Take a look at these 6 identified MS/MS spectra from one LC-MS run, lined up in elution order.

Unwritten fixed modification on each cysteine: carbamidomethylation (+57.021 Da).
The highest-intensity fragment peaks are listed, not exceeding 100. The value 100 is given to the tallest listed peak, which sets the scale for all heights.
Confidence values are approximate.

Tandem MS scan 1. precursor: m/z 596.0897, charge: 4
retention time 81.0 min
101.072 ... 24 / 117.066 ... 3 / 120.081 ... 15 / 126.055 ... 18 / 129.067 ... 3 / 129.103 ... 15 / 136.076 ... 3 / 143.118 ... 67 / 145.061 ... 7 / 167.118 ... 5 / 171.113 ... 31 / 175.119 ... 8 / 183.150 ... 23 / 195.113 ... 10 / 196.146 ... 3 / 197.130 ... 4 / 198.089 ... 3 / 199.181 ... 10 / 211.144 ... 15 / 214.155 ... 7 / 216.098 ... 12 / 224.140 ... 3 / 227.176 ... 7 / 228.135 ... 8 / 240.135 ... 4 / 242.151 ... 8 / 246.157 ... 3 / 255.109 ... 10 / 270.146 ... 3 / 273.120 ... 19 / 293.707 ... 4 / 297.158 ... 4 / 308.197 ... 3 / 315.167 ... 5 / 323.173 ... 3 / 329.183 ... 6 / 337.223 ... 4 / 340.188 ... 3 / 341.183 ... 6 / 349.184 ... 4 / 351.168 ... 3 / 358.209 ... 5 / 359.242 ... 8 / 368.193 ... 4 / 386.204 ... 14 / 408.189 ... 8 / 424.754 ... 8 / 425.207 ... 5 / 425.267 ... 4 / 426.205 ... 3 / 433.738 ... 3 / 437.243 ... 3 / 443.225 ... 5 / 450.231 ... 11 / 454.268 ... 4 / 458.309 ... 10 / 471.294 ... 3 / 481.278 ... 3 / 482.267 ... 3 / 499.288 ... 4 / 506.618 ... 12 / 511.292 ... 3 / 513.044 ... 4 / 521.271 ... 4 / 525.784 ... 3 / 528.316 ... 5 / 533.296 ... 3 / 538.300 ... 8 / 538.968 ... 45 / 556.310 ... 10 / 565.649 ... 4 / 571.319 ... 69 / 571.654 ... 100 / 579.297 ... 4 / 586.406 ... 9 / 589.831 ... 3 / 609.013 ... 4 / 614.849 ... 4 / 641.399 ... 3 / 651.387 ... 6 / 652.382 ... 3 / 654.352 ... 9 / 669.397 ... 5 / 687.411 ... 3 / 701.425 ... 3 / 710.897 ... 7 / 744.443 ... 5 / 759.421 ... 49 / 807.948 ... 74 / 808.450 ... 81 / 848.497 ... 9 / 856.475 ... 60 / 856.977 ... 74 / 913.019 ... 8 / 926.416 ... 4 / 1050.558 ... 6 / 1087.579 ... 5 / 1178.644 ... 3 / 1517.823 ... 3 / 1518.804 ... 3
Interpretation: GLGSQILPPPIEKSDFDKVIAR isolated at M+1 [confident]
Mods: none
Bond coverage: 19 of 21
Fragment matches: 101.072 (imm. Q); 117.066 (internal-GS-CO); 120.081 (imm. F); 143.118 (a2); 145.061 (internal-GS); 167.118 (internal-PP-CO); 171.113 (b2); 175.119 (y1); 183.150 (internal-LP-CO); 195.113 (internal-PP); 198.089 (internal-SQ-H2O); 199.181 (internal-IL-CO); 211.144 (internal-LP); 214.155 (internal-QI-CO); 216.098 (internal-SQ); 227.176 (internal-IL); 228.135 (b3); 242.151 (internal-QI); 246.157 (y2); 255.109 (internal-GSQ-H2O); 273.120 (internal-GSQ); 293.707 (y5++); 297.158 (b4-H2O); 308.197 (internal-LPP); 315.167 (b4); 329.183 (internal-SQI); 340.188 (internal-PIE); 359.242 (y3); 386.204 (internal-LGSQ); 424.754 (y7++); 437.243 (internal-PPIE); 443.225 (b5); 458.309 (y4); 482.267 (y8++); 506.618 (y13+++); 525.784 (y9++); 528.316 (a6); 538.300 (b6-H2O); 538.968 (y14+++); 556.310 (b6); 571.319 (y15+++); 571.654 (y15+++ isotope); 586.406 (y5); 589.831 (y10++); 609.013 (y16+++); 641.399 (a7); 651.387 (b7-H2O); 654.352 (y11++); 669.397 (b7); 710.897 (y12++); 759.421 (y13++); 807.948 (y14++); 808.450 (y14++ isotope); 848.497 (y7); 856.475 (y15++); 856.977 (y15++ isotope); 913.019 (y16++); 1050.558 (y9); 1517.823 (y13)

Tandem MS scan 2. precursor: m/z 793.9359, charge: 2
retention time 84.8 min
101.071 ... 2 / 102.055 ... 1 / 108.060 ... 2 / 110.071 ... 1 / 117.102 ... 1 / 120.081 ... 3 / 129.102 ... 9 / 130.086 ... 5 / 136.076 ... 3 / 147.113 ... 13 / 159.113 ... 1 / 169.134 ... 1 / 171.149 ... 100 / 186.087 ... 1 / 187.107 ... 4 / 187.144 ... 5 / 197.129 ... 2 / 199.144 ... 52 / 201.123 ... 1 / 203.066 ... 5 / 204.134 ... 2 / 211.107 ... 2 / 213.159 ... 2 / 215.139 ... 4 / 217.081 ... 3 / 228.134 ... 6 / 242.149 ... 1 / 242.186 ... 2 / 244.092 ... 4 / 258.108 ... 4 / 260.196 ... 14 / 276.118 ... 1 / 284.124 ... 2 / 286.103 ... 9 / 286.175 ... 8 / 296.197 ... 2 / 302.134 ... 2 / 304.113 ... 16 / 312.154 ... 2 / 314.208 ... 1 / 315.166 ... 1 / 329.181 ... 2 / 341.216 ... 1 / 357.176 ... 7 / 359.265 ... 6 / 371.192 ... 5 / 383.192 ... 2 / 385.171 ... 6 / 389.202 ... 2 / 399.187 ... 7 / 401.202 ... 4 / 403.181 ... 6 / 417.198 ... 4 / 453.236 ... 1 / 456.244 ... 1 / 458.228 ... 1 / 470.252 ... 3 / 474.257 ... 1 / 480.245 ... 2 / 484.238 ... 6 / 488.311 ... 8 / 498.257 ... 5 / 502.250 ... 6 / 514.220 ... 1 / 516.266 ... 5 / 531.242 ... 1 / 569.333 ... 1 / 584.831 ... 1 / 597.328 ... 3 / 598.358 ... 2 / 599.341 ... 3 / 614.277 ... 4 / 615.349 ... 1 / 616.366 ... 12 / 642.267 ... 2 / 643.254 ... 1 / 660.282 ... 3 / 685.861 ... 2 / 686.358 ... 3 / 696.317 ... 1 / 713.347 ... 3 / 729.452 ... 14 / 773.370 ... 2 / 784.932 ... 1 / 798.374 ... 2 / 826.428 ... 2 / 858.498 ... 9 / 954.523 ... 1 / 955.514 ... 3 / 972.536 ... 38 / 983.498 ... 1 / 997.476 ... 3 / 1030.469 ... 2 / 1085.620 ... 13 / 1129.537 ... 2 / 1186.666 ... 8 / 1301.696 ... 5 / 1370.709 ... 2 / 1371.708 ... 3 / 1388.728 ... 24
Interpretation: VVSDTINEIQEVLK [confident]
Mods: none
Bond coverage: 12 of 13
Termini: one end was not made by the enzyme
Fragment matches: 101.071 (imm. Q); 102.055 (imm. E); 129.102 (y1-H2O); 130.086 (y1-NH3); 147.113 (y1); 159.113 (internal-VS-CO); 171.149 (a2); 187.107 (internal-VS); 187.144 (internal-TI-CO); 197.129 (internal-TI-H2O); 199.144 (b2); 203.066 (internal-SD); 213.159 (internal-VL); 215.139 (internal-TI); 217.081 (internal-DT); 228.134 (internal-IN); 242.149 (internal-IQ); 242.186 (y2-H2O); 244.092 (internal-NE); 258.108 (internal-QE); 260.196 (y2); 284.124 (internal-VSD-H2O); 286.103 (internal-SDT-H2O); 286.175 (b3); 302.134 (internal-VSD); 304.113 (internal-SDT); 329.181 (internal-TIN); 357.176 (internal-INE); 359.265 (y3); 371.192 (internal-EIQ); 383.192 (b4-H2O); 401.202 (b4); 403.181 (internal-VSDT); 417.198 (internal-SDTI); 458.228 (internal-TINE); 474.257 (a5); 484.238 (b5-H2O); 488.311 (y4); 502.250 (b5); 584.831 (y10-H2O++); 597.328 (b6-H2O); 598.358 (y5-H2O); 599.341 (y5-NH3); 616.366 (y5); 685.861 (y12-H2O++); 686.358 (y12-NH3++); 729.452 (y6); 784.932 (precursor-H2O++); 858.498 (y7); 954.523 (y8-H2O); 955.514 (y8-NH3); 972.536 (y8); 1085.620 (y9); 1186.666 (y10); 1301.696 (y11); 1370.709 (y12-H2O); 1371.708 (y12-NH3); 1388.728 (y12)

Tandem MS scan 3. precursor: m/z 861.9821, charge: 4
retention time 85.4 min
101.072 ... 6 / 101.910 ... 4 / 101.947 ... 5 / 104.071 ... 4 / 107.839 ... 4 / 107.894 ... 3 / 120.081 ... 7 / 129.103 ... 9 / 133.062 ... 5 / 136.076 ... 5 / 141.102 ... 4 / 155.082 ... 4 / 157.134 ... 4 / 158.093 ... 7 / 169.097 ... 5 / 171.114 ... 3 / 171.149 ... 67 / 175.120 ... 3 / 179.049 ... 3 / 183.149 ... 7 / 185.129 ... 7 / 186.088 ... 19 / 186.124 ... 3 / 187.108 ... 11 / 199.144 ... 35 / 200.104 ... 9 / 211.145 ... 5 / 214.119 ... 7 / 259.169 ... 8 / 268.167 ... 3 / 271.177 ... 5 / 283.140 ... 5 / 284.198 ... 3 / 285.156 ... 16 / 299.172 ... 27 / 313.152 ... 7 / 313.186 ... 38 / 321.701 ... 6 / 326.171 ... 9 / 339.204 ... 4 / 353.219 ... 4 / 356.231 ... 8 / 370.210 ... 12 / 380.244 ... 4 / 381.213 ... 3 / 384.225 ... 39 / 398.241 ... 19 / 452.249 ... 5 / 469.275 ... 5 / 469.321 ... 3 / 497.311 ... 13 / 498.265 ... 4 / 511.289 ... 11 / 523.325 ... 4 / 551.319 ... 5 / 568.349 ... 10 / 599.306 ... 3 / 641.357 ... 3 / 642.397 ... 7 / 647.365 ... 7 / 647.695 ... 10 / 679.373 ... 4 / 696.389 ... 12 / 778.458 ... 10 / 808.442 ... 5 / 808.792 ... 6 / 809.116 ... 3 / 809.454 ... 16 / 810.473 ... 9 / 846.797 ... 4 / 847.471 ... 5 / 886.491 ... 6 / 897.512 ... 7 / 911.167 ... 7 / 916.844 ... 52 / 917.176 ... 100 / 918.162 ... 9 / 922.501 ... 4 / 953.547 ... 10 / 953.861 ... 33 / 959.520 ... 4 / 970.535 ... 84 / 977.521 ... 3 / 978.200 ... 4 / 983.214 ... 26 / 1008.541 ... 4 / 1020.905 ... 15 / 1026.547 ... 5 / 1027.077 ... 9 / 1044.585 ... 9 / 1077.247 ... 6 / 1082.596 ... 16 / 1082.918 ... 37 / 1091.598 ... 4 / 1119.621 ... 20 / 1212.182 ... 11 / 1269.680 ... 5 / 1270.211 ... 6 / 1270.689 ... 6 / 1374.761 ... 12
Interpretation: VVNALAQPIDGKGQIPASEFRLIESPAPGIISR isolated at M+1 [confident]
Mods: none
Bond coverage: 18 of 32
Fragment matches: 101.072 (imm. Q); 120.081 (imm. F); 141.102 (internal-PA-CO); 155.082 (internal-PG); 157.134 (internal-AL-CO); 158.093 (y1-NH3); 169.097 (internal-PA); 171.114 (internal-GI); 171.149 (a2); 175.120 (y1); 183.149 (internal-PI-CO); 185.129 (internal-AL); 186.088 (internal-NA); 186.124 (internal-GK); 199.144 (b2); 200.104 (internal-AQ); 211.145 (internal-PI); 214.119 (internal-VN); 268.167 (internal-PGI); 284.198 (internal-GII); 285.156 (internal-VNA); 299.172 (internal-NAL); 313.186 (b3); 321.701 (y6++); 326.171 (internal-PID); 339.204 (internal-QPI); 356.231 (a4); 370.210 (internal-NALA); 384.225 (b4); 398.241 (internal-VNAL); 497.311 (b5); 511.289 (internal-PIDGK); 551.319 (b6-NH3); 568.349 (b6); 642.397 (y6); 647.365 (y18+++); 647.695 (y18+++ isotope); 679.373 (b7-NH3); 696.389 (b14++); 778.458 (y14++); 846.797 (y24+++); 886.491 (y16++); 897.512 (y9); 911.167 (b26+++); 916.844 (y26+++); 917.176 (y26+++ isotope); 959.520 (y27+++); 970.535 (y18++); 983.214 (y28+++); 1008.541 (y10-H2O); 1020.905 (y29+++); 1026.547 (y10); 1027.077 (y19++); 1044.585 (y30+++); 1082.596 (y31+++); 1119.621 (y21++); 1212.182 (y23++); 1269.680 (y24++); 1374.761 (y26++)

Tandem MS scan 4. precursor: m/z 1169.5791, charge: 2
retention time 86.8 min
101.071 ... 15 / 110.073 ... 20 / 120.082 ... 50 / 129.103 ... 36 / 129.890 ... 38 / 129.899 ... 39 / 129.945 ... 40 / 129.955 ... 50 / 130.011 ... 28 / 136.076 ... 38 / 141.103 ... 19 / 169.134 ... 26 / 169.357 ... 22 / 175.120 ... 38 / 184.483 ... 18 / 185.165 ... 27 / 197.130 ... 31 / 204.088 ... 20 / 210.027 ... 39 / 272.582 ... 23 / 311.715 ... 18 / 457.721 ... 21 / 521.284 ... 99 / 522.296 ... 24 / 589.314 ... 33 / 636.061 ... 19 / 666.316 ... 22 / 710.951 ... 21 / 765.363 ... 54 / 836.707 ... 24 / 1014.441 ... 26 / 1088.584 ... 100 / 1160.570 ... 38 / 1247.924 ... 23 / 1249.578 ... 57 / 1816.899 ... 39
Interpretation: GRVFEISLADLQQDEDQAFR isolated at M+1 [fairly confident]
Mods: none
Bond coverage: 5 of 19
Fragment matches: 101.071 (imm. Q); 120.082 (imm. F); 175.120 (y1); 521.284 (y4); 589.314 (b5); 765.363 (y6); 1088.584 (b10); 1160.570 (precursor-NH3++); 1249.578 (y10); 1816.899 (b16)

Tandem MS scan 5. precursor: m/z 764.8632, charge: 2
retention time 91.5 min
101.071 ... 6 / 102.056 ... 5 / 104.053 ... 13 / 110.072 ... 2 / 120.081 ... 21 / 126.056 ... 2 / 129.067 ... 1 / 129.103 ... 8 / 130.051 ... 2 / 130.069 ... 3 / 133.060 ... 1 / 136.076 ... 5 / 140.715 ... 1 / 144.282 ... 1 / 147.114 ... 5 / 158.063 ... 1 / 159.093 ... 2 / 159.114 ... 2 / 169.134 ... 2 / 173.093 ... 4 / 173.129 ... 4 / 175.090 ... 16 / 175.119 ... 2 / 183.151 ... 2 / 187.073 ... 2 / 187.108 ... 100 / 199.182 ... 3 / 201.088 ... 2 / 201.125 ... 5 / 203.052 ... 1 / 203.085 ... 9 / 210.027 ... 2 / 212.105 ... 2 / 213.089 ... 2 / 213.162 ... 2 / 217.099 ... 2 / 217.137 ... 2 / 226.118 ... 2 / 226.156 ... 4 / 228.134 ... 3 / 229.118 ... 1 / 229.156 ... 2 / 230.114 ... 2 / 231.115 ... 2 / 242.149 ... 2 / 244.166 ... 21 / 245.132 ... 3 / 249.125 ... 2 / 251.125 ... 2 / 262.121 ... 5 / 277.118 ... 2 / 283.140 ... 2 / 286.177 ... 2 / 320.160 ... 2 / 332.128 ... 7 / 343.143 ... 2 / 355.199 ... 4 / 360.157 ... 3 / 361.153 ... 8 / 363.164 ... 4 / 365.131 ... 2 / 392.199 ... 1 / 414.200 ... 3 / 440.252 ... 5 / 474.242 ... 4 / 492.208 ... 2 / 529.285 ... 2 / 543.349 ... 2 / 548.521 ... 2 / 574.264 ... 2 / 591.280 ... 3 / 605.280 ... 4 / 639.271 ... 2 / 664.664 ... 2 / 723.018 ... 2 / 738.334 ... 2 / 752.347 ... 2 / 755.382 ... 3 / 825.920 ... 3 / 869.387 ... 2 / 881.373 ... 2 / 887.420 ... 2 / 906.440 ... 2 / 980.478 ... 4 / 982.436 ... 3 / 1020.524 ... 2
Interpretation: MTQIMFETFNVPA [confident]
Mods: none
Bond coverage: 7 of 12
Termini: one end was not made by the enzyme
Fragment matches: 101.071 (imm. Q); 102.056 (imm. E); 104.053 (imm. M); 120.081 (imm. F); 187.108 (y2); 212.105 (internal-TQ-H2O); 217.137 (internal-IM-CO); 230.114 (internal-TQ); 231.115 (internal-TF-H2O); 242.149 (internal-QI); 245.132 (internal-IM); 249.125 (internal-TF); 262.121 (internal-FN); 277.118 (internal-FE); 286.177 (y3); 343.143 (b3-H2O); 361.153 (b3); 363.164 (internal-TFN); 392.199 (internal-IMF); 474.242 (b4); 492.208 (internal-ETFN); 605.280 (b5); 752.347 (b6); 906.440 (y8-H2O); 982.436 (b8)

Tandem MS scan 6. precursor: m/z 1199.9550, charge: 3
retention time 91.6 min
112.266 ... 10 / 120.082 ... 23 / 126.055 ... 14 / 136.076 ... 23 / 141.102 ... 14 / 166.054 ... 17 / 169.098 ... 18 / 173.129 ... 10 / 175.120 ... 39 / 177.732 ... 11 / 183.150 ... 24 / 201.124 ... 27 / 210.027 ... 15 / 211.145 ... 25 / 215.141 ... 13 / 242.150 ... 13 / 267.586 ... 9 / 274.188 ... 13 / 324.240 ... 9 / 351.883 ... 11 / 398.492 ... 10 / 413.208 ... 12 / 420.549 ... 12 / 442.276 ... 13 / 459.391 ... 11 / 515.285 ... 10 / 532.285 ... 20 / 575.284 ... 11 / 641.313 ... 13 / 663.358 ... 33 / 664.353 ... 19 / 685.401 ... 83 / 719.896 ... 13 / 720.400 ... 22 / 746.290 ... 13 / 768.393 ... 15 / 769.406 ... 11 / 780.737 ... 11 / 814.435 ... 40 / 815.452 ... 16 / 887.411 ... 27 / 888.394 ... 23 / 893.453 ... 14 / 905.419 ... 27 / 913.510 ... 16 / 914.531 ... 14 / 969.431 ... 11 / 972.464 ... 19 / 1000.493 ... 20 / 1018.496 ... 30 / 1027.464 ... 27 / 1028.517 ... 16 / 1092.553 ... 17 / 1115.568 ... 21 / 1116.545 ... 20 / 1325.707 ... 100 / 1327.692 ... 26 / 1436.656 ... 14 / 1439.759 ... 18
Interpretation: TVLNSSSSELPAIASEQASGDILPLSDVEPTNVVR isolated at M+2 [fairly confident]
Mods: none
Bond coverage: 12 of 34
Fragment matches: 141.102 (internal-PA-CO); 169.098 (internal-PA); 173.129 (a2); 175.120 (y1); 183.150 (internal-LP-CO); 201.124 (b2); 211.145 (internal-LP); 274.188 (y2); 515.285 (b5); 641.313 (internal-PLSDVE); 663.358 (y12++); 685.401 (y6); 719.896 (y13++); 720.400 (y13++ isotope); 814.435 (y7); 887.411 (b9-H2O); 888.394 (b9-NH3); 905.419 (b9); 913.510 (y8); 1000.493 (b10-H2O); 1018.496 (b10); 1115.568 (b11); 1325.707 (y12); 1439.759 (b15-H2O)

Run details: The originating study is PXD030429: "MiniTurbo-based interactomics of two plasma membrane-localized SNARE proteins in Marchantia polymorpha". Sample from Marchantia polymorpha. The protease used was trypsin. These are HCD spectra acquired on Q Exactive.